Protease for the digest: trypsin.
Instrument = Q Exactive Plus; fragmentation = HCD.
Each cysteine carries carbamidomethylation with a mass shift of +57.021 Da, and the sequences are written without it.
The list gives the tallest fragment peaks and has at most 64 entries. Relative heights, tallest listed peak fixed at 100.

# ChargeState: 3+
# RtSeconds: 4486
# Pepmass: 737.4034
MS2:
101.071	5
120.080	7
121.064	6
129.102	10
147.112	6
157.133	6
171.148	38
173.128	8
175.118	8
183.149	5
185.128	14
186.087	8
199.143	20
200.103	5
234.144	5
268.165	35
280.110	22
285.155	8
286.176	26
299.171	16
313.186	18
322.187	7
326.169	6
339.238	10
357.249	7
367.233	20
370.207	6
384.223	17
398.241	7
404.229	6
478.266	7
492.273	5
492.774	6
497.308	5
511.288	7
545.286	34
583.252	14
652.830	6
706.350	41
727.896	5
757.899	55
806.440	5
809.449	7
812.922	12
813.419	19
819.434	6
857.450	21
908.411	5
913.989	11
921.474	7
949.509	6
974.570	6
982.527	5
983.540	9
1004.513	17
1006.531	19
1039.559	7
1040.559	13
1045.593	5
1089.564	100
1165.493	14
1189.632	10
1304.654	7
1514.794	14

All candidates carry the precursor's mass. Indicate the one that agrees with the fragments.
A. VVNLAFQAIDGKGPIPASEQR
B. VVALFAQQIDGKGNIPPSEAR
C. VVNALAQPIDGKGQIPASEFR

Answer C: VVNALAQPIDGKGQIPASEFR.

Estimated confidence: 99%
Peaks accounted for: 101.071 imm(Q); 120.080 imm(F); 157.133 internal-AL-CO; 171.148 a2; 175.118 y1; 185.128 internal-AL; 186.087 internal-NA; 199.143 b2; 200.103 internal-AQ; 285.155 internal-VNA; 299.171 internal-NAL; 313.186 b3; 322.187 y2; 326.169 internal-PID; 370.207 internal-NALA; 384.223 b4; 398.241 internal-VNAL; 497.308 b5; 511.288 internal-PIDGK; 652.830 y12++; 706.350 y6; 757.899 y14++; 812.922 y15-H2O++; 813.419 y15-NH3++; 819.434 y7; 857.450 y16++; 913.989 y17++; 949.509 y18++; 1004.513 y9; 1006.531 y19++; 1189.632 y11; 1304.654 y12; 1514.794 y14